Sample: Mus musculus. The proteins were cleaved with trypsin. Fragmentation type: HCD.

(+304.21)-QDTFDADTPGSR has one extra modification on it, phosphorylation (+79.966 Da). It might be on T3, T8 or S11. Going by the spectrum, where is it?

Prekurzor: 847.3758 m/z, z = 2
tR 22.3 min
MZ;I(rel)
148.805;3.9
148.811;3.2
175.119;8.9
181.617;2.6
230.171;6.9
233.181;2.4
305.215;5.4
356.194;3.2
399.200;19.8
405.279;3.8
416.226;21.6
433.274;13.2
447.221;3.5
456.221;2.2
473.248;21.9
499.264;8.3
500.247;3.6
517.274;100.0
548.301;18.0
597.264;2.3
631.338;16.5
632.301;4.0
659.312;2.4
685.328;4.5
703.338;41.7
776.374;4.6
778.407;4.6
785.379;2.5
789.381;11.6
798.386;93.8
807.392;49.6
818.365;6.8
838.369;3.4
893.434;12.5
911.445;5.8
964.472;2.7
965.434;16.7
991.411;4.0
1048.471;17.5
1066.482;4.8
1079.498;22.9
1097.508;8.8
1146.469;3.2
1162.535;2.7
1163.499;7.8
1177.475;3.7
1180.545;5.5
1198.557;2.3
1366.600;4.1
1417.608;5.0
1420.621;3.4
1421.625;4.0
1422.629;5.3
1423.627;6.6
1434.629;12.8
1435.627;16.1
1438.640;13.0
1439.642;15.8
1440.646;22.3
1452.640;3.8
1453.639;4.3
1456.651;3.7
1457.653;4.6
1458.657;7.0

With the modification at T3, the peptide reads (+304.21)-QDT(+79.97)FDADTPGSR. The site that agrees with y5+ at 517.274, y7+ at 703.338 and y9+ at 965.434 is T3 and not T8. Fits T3, not S11: y4+ at 416.226, y5+ at 517.274 and y7+ at 703.338.

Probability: 99%
Peak identities:
y1+	175.119
y4+	416.226
y5+	517.274
y6+	632.301
y7+	703.338
y8+	818.365
y9+	965.434
b1+	433.274
b2+	548.301
b5+	991.411
b7+	1177.475
y4-NH3+	399.200
y5-H2O+	499.264
y5-NH3+	500.247
y7-H2O+	685.328
y10-H3PO4+	1048.471
y11-H3PO4+	1163.499
b3-H3PO4+	631.338
b4-H3PO4+	778.407
b5-H3PO4+	893.434
b6-H3PO4+	964.472
b7-H3PO4+	1079.498
b8-H3PO4+	1180.545
a1+	405.279
p-H3PO4++	798.386
p-H2O++	838.369
tag ion	305.215